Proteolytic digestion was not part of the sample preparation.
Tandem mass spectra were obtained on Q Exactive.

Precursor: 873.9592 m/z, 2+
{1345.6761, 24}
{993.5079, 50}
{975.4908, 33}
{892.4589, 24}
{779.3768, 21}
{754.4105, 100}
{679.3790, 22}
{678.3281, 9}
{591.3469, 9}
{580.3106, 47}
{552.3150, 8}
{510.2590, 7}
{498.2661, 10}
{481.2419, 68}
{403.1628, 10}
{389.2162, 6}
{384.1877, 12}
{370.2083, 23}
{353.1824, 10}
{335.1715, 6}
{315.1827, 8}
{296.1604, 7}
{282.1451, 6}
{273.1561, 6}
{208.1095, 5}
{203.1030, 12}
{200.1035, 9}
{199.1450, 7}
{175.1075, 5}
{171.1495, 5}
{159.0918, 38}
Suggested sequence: SEWKFTITPPSAQVVG 90%
Modifications: none; Calculated monoisotopic mass: 1745.8988 Da; Explained intensity: 81%; Cleavages seen: 7 of 15; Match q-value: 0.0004; From protein: F-actin-capping protein subunit alpha-1 (Capza1, P47753); Position in protein: 175-190; Neutral mass: 1745.904 Da
Assigned peaks:
175.1075 y2
754.4105 y8
403.1628 b3
678.3281 b5
779.3768 b6
892.4589 b7
993.5079 b8
1345.6761 b12
975.4908 b8-18
171.1495 VV-28 internal
199.1450 VV internal
200.1035 AQ internal
282.1451 PPS internal
296.1604 TPP internal
315.1827 WK internal
353.1824 PPSA internal
384.1877 PSAQ internal
481.2419 PPSAQ internal
580.3106 PPSAQV internal
159.0918 immonium W